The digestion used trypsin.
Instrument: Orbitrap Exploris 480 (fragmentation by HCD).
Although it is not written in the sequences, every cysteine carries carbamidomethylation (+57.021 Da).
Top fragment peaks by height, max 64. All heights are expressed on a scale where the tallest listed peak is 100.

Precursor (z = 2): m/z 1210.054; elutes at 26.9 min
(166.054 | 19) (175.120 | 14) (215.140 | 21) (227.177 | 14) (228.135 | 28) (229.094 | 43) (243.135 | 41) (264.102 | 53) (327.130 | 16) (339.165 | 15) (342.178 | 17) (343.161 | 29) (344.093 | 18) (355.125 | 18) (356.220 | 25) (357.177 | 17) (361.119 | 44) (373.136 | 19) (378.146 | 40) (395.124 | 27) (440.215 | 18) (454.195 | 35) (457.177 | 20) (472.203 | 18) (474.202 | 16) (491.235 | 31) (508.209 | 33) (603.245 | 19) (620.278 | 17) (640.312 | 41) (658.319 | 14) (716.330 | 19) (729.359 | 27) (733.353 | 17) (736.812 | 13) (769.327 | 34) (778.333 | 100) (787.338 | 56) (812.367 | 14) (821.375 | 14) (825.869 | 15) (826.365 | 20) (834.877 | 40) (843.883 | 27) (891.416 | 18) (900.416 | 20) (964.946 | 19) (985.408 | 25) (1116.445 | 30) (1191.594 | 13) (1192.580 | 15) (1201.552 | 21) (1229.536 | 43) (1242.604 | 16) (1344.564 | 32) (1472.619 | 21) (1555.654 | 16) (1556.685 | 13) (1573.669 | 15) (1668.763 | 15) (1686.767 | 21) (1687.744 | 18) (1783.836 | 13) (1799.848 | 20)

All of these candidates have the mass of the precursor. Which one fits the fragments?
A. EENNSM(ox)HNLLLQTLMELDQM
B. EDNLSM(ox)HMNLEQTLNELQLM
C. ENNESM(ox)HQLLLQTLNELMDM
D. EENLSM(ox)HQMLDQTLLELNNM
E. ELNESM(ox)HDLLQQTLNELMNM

EENLSM(ox)HQMLDQTLLELNNM, labeled D. Tally of matched b and y ions: 1 for A, 1 for B, 1 for C, 19 for D and 4 for E.

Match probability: 95%
Peaks accounted for: internal TL (215.140); internal LL (227.177); internal NL (228.135); internal NN (229.094); internal LE (243.135); y2 (264.102); internal ENL-H2O (339.165); internal LNN (342.178); b3-H2O (355.125); internal LLE (356.220); internal ENL (357.177); y3-NH3 (361.119); b3 (373.136); y3 (378.146); y4-NH3 (474.202); y4 (491.235); y5-NH3 (603.245); y5 (620.278); y6-NH3 (716.330); y6 (733.353); b12++ (736.812); b13-H2O++ (778.333); b13++ (787.338); b14-H2O++ (834.877); b14++ (843.883); b15-H2O++ (891.416); b15++ (900.416); b16++ (964.946); b8 (985.408); b9 (1116.445); precursor-NH3++ (1201.552); b10 (1229.536); b11 (1344.564); b12 (1472.619); b13-H2O (1555.654); b13 (1573.669); b14-H2O (1668.763); b14 (1686.767); b15 (1799.848)